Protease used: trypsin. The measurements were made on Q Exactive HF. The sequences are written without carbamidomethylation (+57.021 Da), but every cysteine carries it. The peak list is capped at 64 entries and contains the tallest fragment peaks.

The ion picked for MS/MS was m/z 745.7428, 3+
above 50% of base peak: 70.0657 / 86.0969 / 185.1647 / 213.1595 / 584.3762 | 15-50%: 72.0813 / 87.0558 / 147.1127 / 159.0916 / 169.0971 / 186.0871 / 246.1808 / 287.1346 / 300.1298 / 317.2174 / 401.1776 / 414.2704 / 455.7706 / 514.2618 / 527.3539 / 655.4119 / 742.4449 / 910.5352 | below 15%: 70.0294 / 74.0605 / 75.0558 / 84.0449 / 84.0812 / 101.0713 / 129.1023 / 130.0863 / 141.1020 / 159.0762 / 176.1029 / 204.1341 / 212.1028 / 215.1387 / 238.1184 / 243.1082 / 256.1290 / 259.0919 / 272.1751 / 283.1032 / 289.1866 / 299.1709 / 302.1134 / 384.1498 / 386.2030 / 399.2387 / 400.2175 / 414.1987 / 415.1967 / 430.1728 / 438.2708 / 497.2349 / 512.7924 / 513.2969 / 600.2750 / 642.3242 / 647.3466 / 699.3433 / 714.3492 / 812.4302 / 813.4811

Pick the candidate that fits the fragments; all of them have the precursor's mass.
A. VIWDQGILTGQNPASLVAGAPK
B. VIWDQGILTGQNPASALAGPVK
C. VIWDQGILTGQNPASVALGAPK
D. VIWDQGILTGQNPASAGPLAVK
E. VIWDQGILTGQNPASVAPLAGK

D (VIWDQGILTGQNPASAGPLAVK). Totals of matched b and y ions: 14 for A, 16 for B, 14 for C, 18 for D and 15 for E.

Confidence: near certain, 99%
Peak labels:
a2: 185.1647
immonium L/I: 86.0969
immonium P: 70.0657
b2: 213.1595
y6: 584.3762
immonium W: 159.0916
y10++: 455.7706
y8: 742.4449
y1: 147.1127
y2: 246.1808
immonium V: 72.0813
b4: 514.2618
y10: 910.5352
PA internal: 169.0971
y7: 655.4119
immonium N: 87.0558
QG internal: 186.0871
TGQN internal: 401.1776
TGQ internal: 287.1346
y5: 527.3539
y3: 317.2174
GQN internal: 300.1298
immonium Q: 101.0713
b7: 812.4302
WDQ internal: 430.1728
b3: 399.2387
QN internal: 243.1082
PA-CO internal: 141.1020
LTGQ internal: 400.2175
b6: 699.3433
PAS-H2O internal: 238.1184
y1-H2O: 129.1023
NP internal: 212.1028
PAS internal: 256.1290
y1++: 74.0605
b5: 642.3242
immonium Q-NH3: 84.0449
QGI internal: 299.1709
WD internal: 302.1134
y1-NH3: 130.0863
y9: 813.4811
y11++ iso1: 513.2969
TG internal: 159.0762
y11++: 512.7924
LT internal: 215.1387
DQGI internal: 414.1987
y14-NH3++: 647.3466
IWD internal: 415.1967
immonium K-NH3: 84.0812